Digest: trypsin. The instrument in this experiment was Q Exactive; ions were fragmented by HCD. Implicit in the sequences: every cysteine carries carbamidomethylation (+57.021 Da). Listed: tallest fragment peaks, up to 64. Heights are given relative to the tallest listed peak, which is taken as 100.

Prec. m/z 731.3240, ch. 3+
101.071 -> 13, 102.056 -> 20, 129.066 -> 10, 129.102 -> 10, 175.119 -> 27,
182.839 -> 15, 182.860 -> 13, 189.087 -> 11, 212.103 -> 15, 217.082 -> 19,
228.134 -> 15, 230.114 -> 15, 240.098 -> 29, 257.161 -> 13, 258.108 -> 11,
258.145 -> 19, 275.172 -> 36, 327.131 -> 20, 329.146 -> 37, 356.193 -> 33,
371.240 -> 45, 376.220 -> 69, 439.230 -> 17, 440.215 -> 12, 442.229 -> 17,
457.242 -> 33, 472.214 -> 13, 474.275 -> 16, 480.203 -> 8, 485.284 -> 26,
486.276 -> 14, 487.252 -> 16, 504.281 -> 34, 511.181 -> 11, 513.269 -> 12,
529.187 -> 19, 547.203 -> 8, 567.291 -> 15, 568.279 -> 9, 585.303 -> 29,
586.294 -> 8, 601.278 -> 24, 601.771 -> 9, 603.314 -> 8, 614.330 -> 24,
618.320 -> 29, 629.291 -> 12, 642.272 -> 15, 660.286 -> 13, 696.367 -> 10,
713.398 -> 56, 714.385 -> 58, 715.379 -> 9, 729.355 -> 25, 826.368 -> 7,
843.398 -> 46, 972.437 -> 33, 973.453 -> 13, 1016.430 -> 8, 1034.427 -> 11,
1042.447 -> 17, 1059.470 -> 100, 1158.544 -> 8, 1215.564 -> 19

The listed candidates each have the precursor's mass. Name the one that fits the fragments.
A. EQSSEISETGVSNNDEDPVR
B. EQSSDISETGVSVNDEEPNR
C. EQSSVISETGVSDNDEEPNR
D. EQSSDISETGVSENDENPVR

Option D.

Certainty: 99%
Annotated peaks:
175.119 y1
371.240 y3
485.284 y4
614.330 y5
729.355 y6
843.398 y7
972.437 y8
1059.470 y9
1158.544 y10
1215.564 y11
258.108 b2
547.203 b5
660.286 b6
1034.427 b10
257.161 y2-NH3
826.368 y7-NH3
1042.447 y9-NH3
240.098 b2-H2O
327.131 b3-H2O
529.187 b5-H2O
642.272 b6-H2O
1016.430 b10-H2O
102.056 a1
230.114 a2
189.087 internal SE-CO
212.103 internal NP
217.082 internal SE
258.145 internal TGV
440.215 internal ENPV
101.071 immonium Q